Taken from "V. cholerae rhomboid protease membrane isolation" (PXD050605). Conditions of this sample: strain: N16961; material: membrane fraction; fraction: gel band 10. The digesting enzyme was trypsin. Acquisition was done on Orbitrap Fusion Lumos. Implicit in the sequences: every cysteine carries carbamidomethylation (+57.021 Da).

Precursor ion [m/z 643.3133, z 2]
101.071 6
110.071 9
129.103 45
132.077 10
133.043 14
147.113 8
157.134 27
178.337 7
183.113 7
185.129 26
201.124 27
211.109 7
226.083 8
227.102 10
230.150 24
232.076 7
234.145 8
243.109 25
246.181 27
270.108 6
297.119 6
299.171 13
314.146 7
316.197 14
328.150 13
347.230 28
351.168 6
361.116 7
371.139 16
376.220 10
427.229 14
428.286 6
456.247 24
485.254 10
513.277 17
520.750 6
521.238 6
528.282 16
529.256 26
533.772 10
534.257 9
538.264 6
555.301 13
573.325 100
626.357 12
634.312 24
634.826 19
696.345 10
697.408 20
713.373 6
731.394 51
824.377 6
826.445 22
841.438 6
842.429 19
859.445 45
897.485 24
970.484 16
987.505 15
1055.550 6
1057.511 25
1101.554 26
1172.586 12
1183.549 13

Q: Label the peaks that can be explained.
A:
- 147.113: y1
- 234.145: y2
- 376.220: y4
- 513.277: y5
- 626.357: y6
- 697.408: y7
- 826.445: y8
- 897.485: y9
- 1057.511: y10
- 529.256: y10^2+
- 129.103: y1-18
- 520.750: y10-17^2+
- 211.109: b2-18
- 371.139: b3-18
- 201.124: a2
- 634.312: prec-18^2+
- 361.116: internal-CAE
- 110.071: Imm-H
- 133.043: Imm-C(cam)

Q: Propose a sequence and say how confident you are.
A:
* EVCAEAIHAASK 99%

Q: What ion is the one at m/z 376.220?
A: The ion at m/z 376.220 is y4, corresponding to the last 4 residues (AASK), charge 1+.

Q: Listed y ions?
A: y1, y2, y4, y5, y6, y7, y8, y9 and y10.

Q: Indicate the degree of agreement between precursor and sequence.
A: The calculated value is m/z 643.3139, and the resulting error is -0.9 ppm.